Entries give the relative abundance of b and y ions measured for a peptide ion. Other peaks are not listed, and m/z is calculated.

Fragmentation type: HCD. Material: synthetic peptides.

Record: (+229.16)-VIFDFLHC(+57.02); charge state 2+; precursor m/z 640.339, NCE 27
179.048 13 y1
316.107 93 y2
329.239 8 b1
429.191 4 y3
442.323 7 b2
551.318 70 b7^2
576.260 18 y4
704.418 42 b4
851.486 43 b5
964.570 100 b6

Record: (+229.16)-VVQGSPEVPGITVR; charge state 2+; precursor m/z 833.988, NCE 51
175.119 57 y1
274.187 10 y2
329.239 100 b1
371.235 1 y7^2
375.235 5 y3
428.307 40 b2
488.319 2 y4
545.341 3 y5
556.366 24 b3
613.387 22 b4
642.393 12 y6
700.419 17 b5
741.462 7 y7
926.514 7 b7
967.557 3 y9

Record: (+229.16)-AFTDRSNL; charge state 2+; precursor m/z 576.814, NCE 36
132.102 5 y1
246.145 5 y2
301.207 37 b1
410.729 35 b5^2
448.276 33 b2
454.245 11 b6^2
489.278 55 y4
511.267 23 b7^2
549.323 34 b3
604.305 7 y5
664.350 100 b4
705.353 12 y6
852.421 41 y7

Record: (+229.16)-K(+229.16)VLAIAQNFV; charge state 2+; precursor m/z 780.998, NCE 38
265.155 13 y2
379.198 1 y3
492.355 100 b5^2
527.873 92 b6^2
587.428 22 b1
591.902 80 b7^2
648.924 53 b8^2
686.497 17 b2
722.458 4 b9^2
799.581 24 b3
870.618 49 b4
983.702 27 b5
1054.739 23 b6
1182.797 6 b7
1296.840 4 b8

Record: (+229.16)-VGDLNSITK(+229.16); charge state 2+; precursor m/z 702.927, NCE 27
329.239 27 b1
376.276 36 y1
477.323 27 y2
501.287 100 b3
614.371 9 b4
677.440 18 y4
728.414 18 b5
791.482 18 y5
815.446 9 b6
904.567 73 y6
1076.615 27 y8

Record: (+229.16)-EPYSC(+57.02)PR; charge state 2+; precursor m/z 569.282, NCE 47
175.119 44 y1
272.172 34 y2
359.213 100 b1
432.202 6 y3
456.266 23 b2
519.234 16 y4
619.329 22 b3
682.298 11 y5
706.361 21 b4
779.350 98 y6

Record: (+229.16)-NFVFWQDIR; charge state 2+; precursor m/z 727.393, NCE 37
175.119 21 y1
288.203 100 y2
344.213 16 b1
403.230 2 y3
491.282 22 b2
531.289 1 y4
590.350 27 b3
717.368 3 y5
737.418 25 b4
864.436 6 y6
923.498 5 b5
963.505 4 y7
1051.556 3 b6
1110.573 5 y8
1166.583 18 b7
1279.667 2 b8

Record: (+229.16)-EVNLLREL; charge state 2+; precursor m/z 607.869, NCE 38
132.102 7 y1
359.213 40 b1
417.246 13 y3
458.281 20 b2
477.800 67 b6^2
530.330 7 y4
542.322 20 b7^2
572.324 80 b3
643.414 7 y5
685.408 100 b4
757.457 20 y6
798.492 40 b5
856.525 40 y7

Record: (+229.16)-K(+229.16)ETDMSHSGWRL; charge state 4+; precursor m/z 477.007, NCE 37
132.102 1 y1
288.203 1 y2
294.218 3 b1^2
358.739 6 b2^2
378.201 5 y6^2
409.263 3 b3^2
429.897 2 b7^3
458.908 2 b8^3
466.776 100 b4^2
474.282 2 y3
487.237 4 y8^2
531.304 15 y4
532.297 28 b5^2
575.813 33 b6^2
618.336 37 y5
755.395 4 y6
842.427 2 y7

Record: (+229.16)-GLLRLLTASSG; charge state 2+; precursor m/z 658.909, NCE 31
163.071 29 y2
250.103 33 y3
287.192 9 b1
321.140 5 y4
391.776 12 b5^2
400.276 16 b2
422.188 12 y5
448.318 32 b6^2
498.842 28 b7^2
513.360 10 b3
534.361 46 b8^2
577.877 84 b9^2
621.393 100 b10^2
669.461 8 b4
804.457 4 y8
895.629 7 b6
917.541 9 y9
996.677 6 b7
1030.625 5 y10
1067.714 7 b8

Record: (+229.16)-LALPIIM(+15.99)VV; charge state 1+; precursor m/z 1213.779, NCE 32
343.254 23 b1
414.291 59 b2
527.375 100 b3
624.428 10 b4
687.411 10 y6
737.512 39 b5
850.596 24 b6
997.632 8 b7
1096.700 12 b8

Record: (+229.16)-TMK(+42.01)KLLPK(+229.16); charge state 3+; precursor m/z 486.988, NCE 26
237.168 3 y2^2
376.276 5 y1
380.733 27 b4^2
437.275 26 b5^2
473.328 100 y2
493.817 10 b6^2
586.413 5 y3
699.497 2 y4
760.459 1 b4
873.543 1 b5